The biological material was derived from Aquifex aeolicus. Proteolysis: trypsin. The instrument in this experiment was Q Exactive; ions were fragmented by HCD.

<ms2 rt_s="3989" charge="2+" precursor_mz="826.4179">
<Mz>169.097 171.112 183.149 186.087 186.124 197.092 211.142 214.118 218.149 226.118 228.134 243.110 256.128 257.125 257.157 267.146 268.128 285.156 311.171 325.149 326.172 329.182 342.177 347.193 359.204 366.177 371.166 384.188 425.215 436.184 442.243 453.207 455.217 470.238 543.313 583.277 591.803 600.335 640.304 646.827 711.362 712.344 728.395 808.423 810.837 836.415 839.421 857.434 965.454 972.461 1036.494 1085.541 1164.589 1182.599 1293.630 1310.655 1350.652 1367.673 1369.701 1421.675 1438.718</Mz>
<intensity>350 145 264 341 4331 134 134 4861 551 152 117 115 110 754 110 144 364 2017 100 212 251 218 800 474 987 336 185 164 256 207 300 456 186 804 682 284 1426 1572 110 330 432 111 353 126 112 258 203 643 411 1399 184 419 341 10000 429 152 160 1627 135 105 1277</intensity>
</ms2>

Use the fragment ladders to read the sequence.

The 2+ precursor ion, m/z 826.4179, has neutral mass 1650.821 Da.

The y series is read from the C-terminus and starts from water plus a proton (19.018):
y2 218.149: +199.131 = maybe A + K; order not shown
y3 347.193: +129.044 = E
y5 543.313: +196.120 = maybe P + V; order not shown
y6 600.335: +57.022 = G
y7 728.395: +128.060 = Q
y8 857.434: +129.039 = E
y9 972.461: +115.027 = D
y10 1085.541: +113.080 = L/I
y11 1182.599: +97.058 = P
y12 1310.655: +128.056 = Q
y13 1367.673: +57.018 = G
y14 1438.718: +71.045 = A
Remainder from the last y ion to MH+: 213.11 = maybe G + R, or N + V; order not shown

In the b series, reading runs from the N-terminus and begins at a proton (1.007):
b2 214.118: +213.111 = maybe G + R, or N + V; order not shown
b3 285.156: +71.038 = A
b4 342.177: +57.021 = G
b5 470.238: +128.061 = Q

So far the sequence reads [213.111]AGQPLDEQG[196.120]E[199.131], with masses in place of the unread parts. Each L may be isoleucine.

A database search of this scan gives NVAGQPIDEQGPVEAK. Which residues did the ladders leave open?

Gap 213.111 -> NV (213.111)
Gap 196.120 -> PV (196.121)
Gap 199.131 -> AK (199.132)
Total: 1650.821 Da calculated, 1650.821 Da from the precursor.

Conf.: 99%
Peak annotations:
1182.599	y11
214.118	b2
186.124	a2
285.156	b3
1367.673	y13
600.335	y6
591.803	y11^2
972.461	y9
1438.718	y14
470.238	b5
342.177	b4
257.125	internal-AGQ
543.313	y5
857.434	y8
218.149	y2
347.193	y3
453.207	b5-17
711.362	y7-17
1293.630	y12-17
1085.541	y10
268.128	b3-17
728.395	y7
1164.589	y11-18
186.087	internal-GQ
646.827	y12-18^2
442.243	a5
183.149	internal-PI-28
326.172	internal-PID
329.182	y3-18
325.149	b4-17
839.421	y8-18
1350.652	y13-17
226.118	internal-QP
1310.655	y12
171.112	internal-VA
267.146	b3-18
211.142	internal-PI
197.092	b2-17
228.134	internal-VAG